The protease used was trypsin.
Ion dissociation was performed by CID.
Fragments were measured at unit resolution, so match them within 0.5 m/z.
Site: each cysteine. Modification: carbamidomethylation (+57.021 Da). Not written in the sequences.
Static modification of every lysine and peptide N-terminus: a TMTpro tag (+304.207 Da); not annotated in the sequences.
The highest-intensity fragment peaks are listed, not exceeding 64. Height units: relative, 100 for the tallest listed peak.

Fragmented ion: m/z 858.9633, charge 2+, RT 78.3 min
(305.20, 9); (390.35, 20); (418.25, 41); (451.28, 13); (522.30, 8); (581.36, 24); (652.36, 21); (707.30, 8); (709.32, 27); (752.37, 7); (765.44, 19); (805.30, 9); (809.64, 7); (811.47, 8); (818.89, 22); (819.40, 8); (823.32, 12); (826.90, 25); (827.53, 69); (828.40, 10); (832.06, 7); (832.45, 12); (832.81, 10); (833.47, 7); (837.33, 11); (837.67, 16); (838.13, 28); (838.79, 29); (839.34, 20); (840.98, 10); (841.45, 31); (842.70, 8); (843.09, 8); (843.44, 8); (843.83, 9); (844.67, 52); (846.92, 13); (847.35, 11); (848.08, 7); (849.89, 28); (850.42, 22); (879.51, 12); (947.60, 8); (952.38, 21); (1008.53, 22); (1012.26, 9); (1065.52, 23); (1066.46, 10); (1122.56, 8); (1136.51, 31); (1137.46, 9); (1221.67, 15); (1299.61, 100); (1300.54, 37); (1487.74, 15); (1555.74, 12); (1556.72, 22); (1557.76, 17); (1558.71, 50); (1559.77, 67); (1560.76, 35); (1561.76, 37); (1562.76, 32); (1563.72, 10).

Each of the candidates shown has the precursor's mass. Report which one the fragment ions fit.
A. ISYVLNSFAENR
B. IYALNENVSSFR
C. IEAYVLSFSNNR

B; IYALNENVSSFR. b and y ion matches: 3 for A, 14 for B and 3 for C.

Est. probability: 99%
Assignments:
m/z 305.20: y2-NH3
m/z 390.35: a1
m/z 418.25: b1
m/z 581.36: b2
m/z 652.36: b3
m/z 709.32: y6
m/z 765.44: b4
m/z 849.89: p-H2O 2+
m/z 879.51: b5
m/z 952.38: y8
m/z 1008.53: b6
m/z 1065.52: y9
m/z 1066.46: y9 13C
m/z 1122.56: b7
m/z 1136.51: y10
m/z 1137.46: y10 13C
m/z 1221.67: b8
m/z 1299.61: y11
m/z 1300.54: y11 13C